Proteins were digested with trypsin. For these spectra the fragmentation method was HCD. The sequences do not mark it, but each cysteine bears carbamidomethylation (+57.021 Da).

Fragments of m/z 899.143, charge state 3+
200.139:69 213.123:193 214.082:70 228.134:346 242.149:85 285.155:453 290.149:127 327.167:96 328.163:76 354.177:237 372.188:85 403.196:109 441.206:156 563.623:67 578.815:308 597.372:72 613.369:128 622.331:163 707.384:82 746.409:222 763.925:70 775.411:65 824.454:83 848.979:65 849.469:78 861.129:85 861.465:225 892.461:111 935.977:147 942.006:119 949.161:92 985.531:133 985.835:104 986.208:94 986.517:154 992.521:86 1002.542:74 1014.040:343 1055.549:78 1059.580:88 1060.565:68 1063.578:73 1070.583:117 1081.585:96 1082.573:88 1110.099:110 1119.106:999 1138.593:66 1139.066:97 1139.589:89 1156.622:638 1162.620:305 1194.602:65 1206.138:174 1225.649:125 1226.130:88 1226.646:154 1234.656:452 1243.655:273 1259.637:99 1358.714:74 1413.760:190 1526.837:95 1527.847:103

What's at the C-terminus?
Lysine, symbol K.

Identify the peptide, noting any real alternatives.
[Carbamyl]-AIGSSPLGSGEGLLGLSPGPNGHSHLLK [99%]

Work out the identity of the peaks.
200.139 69 a2+
213.123 193 ?
214.082 70 ?
228.134 346 b2+
242.149 85 ?
285.155 453 b3+
290.149 127 ?
327.167 96 ?
328.163 76 ?
354.177 237 b4-H2O+
372.188 85 b4+
403.196 109 ?
441.206 156 b5-H2O+
563.623 67 ?
578.815 308 y11++
597.372 72 y5+
613.369 128 ?
622.331 163 y12++
707.384 82 y14++
746.409 222 ?
763.925 70 y15++
775.411 65 ?
824.454 83 ?
848.979 65 y17++
849.469 78 ?
861.129 85 y27+++
861.465 225 y27+++ isotope
892.461 111 ?
935.977 147 ?
942.006 119 y19++
949.161 92 ?
985.531 133 y20++
985.835 104 ?
986.208 94 ?
986.517 154 ?
992.521 86 ?
1002.542 74 y9+
1014.040 343 y21++
1055.549 78 ?
1059.580 88 y10+
1060.565 68 ?
1063.578 73 ?
1070.583 117 y22++
1081.585 96 ?
1082.573 88 ?
1110.099 110 y23-H2O++
1119.106 999 y23++
1138.593 66 ?
1139.066 97 ?
1139.589 89 y11-NH3+
1156.622 638 y11+
1162.620 305 y24++
1194.602 65 ?
1206.138 174 y25++
1225.649 125 y12-H2O+
1226.130 88 y26-NH3++
1226.646 154 y12-H2O+ isotope
1234.656 452 y26++
1243.655 273 y12+
1259.637 99 ?
1358.714 74 ?
1413.760 190 y14+
1526.837 95 y15+
1527.847 103 y15+ isotope